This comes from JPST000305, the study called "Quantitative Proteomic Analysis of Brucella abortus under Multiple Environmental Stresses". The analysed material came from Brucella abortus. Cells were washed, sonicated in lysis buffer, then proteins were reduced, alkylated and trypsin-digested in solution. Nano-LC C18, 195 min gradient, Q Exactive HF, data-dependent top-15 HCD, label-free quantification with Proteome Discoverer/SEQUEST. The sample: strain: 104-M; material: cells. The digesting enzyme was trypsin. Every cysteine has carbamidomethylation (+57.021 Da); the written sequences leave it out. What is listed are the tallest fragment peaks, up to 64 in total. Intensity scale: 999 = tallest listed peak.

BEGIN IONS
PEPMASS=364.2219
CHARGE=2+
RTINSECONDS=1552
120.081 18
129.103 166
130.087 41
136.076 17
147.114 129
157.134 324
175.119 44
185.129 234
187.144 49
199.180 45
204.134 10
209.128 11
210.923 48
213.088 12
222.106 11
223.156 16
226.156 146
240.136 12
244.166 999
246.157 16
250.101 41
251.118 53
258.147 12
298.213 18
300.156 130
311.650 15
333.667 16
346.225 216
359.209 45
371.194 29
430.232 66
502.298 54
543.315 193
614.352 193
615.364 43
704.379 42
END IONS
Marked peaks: 147.114 y1 | 244.166 y2 | 430.232 y4 | 543.315 y5 | 614.352 y6 | 185.129 b2 | 298.213 b3 | 129.103 y1-18 | 130.087 y1-17 | 226.156 y2-18 | 157.134 a2 | 213.088 int DP | 300.156 int IAD | 371.194 int AIAD
Top candidate: LAIADPK 0.98
Precursor error: +2.3 ppm | Share of listed intensity explained: 76% | Bonds covered: 5 of 6 | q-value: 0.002 | Protein match: Large ribosomal subunit protein uL24 (rplX, Q57CR9) | Location: 68-74 | Species: Brucella abortus | Precursor neutral mass: 726.429 Da | Termini: one end was not made by the enzyme | Stretches of unproven order: A4-D5